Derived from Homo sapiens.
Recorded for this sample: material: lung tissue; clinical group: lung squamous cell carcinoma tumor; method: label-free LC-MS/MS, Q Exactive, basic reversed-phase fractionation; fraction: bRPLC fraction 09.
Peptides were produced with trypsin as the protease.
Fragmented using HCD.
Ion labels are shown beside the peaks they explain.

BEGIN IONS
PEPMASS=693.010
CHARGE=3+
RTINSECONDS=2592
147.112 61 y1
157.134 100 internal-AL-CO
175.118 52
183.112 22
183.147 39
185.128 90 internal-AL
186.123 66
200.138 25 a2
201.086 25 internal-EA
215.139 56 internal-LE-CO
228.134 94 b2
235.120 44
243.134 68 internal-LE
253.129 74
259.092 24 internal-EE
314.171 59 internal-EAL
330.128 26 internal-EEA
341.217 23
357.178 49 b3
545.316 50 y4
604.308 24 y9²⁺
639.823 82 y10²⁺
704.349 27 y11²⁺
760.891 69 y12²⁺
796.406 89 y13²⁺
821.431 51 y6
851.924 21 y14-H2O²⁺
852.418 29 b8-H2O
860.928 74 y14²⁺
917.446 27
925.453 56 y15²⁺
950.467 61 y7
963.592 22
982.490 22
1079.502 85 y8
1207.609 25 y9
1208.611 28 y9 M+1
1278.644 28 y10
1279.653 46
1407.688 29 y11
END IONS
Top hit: [Carbamyl]-ALEEALEAKEEFERQNK (0.99)
Monoisotopic mass: 2076.0124 Da
Share of listed intensity explained: 78%
Bond coverage: 12 of 16
Precursor neutral mass: 2076.008 Da